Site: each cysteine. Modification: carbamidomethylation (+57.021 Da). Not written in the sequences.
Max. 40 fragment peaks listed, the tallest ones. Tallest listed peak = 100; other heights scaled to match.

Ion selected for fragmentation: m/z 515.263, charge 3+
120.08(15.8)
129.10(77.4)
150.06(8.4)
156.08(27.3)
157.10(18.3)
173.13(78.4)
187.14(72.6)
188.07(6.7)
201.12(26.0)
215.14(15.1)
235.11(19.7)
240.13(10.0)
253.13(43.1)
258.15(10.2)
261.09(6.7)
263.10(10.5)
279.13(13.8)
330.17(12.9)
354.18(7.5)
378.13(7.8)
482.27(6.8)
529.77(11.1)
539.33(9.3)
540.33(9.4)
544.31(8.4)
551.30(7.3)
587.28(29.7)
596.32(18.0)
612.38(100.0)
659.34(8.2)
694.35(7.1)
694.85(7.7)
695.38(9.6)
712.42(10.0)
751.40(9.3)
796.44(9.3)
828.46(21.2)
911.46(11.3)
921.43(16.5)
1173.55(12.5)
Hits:
#1 GVTIDFDTVNKTPH (prob. 0.99)
PTMs: none; Elemental formula: C68H106N18O23; Matched intensity: 71%; Species: Homo sapiens; Neutral mass: 1542.767 Da; Termini: one end was not made by the enzyme
Matched peaks: 156.08 y1+ | 253.13 y2+ | 354.18 y3+ | 482.27 y4+ | 596.32 y5+ | 695.38 y6+ | 796.44 y7+ | 911.46 y8+ | 529.77 y9++ | 1173.55 y10+ | 587.28 y10++ | 694.35 y12++ | 157.10 b2+ | 258.15 b3+ | 240.13 b3-H2O+ | 129.10 a2+ | 173.13 internal-VT-CO | 187.14 internal-TI-CO | 201.12 internal-VT | 215.14 internal-TI | 235.11 internal-DF-CO | 263.10 internal-DF | 330.17 internal-TID | 378.13 internal-DFD | 120.08 Imm-F | 694.85 y12++ iso1

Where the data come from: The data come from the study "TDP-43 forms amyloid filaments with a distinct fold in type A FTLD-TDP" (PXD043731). The material is from Homo sapiens. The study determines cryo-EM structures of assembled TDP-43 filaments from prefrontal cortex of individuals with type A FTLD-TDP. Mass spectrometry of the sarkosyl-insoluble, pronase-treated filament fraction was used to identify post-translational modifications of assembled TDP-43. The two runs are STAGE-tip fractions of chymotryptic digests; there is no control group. Sarkosyl-insoluble, pronase-treated TDP-43 filaments dissolved in HFIP, reduced, alkylated, chymotrypsin-digested, STAGE-tip fractionated; nanoLC C18 (HSS T3) on Orbitrap Eclipse, DDA HCD MS2. Peptides were produced with chymotrypsin as the protease. How were the spectra acquired? On Orbitrap Eclipse, using HCD.